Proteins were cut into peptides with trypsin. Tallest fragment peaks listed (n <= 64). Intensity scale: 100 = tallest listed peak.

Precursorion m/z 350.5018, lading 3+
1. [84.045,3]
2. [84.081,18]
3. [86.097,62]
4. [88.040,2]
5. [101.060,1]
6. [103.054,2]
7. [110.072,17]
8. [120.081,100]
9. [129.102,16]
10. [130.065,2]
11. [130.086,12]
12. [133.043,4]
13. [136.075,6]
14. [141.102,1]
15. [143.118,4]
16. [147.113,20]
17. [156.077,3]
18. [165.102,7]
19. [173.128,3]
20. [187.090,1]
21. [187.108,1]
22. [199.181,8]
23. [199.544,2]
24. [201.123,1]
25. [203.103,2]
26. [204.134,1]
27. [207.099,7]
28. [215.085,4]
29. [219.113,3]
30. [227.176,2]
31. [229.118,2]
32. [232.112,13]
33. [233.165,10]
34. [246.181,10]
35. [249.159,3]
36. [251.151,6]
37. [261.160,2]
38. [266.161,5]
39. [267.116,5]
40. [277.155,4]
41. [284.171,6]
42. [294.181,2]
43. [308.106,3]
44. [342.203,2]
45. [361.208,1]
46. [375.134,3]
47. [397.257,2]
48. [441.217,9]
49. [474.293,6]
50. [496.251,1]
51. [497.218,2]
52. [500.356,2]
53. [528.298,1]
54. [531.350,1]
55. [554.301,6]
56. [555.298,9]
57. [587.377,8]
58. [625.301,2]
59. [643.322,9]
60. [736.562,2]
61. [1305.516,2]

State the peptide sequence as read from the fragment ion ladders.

The precursor at m/z 350.5018, charge 3+, has a neutral mass of 1048.484 Da.

For the y series, read from the C-terminus and start from water plus a proton (19.018):
y1 147.113: +128.095 = K
y2 284.171: +137.058 = H
y3 397.257: +113.086 = L/I
y4 528.298: +131.041 = M
y5 643.322: +115.024 = D
Whole peptide (MH+) minus the last y ion: 406.17 = an unresolved gap

Combined: <gap 406.17>DMLHK. These steps give only the mass of each gap. L stands for leucine or isoleucine, which have the same mass.

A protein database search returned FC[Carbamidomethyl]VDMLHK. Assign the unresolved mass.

- FC[Carbamidomethyl]V: calculated 406.167, observed 406.17
Whole peptide: calculated 1048.483 Da, measured 1048.484.

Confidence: 0.99
Fragment annotation: immonium K-NH3 84.081; immonium L/I 86.097; immonium D 88.040; immonium H 110.072; immonium F 120.081; y1-H2O+ 129.102; y1-NH3+ 130.086; immonium C(cam) 133.043; y1+ 147.113; int(LH) 251.151; y2-H2O+ 266.161; y2+ 284.171; b2+ 308.106; int(C[Carbamidomethyl]VD) 375.134; y3+ 397.257; int(DMLH) 497.218; y4+ 528.298; y5+ 643.322